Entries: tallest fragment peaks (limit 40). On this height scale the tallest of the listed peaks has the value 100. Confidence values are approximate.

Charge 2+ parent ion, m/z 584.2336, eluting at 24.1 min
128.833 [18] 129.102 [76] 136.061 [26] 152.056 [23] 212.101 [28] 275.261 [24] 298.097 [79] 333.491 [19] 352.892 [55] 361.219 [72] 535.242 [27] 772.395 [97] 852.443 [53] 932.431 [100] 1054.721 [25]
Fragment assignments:
mz,ion
361.219,y3 +SVR
298.097,b2 +HC(+57.02)
772.395,y7-H3PO4
932.431,y8-H3PO4
535.242,parent-H3PO4²⁺
Plausible peptides: {"HC(+57.02)S(+79.97)QVDSVR": "90%"}
PTMs: carbamidomethylation on C2 and phosphorylation on S3
Theoretical neutral mass: 1166.4540 Da
Mass error: -1.1 ppm
Matched intensity: 52%
Bond coverage: 2 of 8
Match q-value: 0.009
Species: Mus musculus
Residues whose order the peaks leave open: H1-C2, S3-D6, S7-R9

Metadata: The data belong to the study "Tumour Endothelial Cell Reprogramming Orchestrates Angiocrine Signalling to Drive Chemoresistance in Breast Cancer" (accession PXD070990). Source organism: Mus musculus. The sample: strain: MMTV-PyMT tumour-derived cancer cells; material: cultured tumour epithelial cells; time: 2 days; extract: phosphopeptides (TiO2 enrichment). Cleaved with trypsin. Acquired on Q Exactive.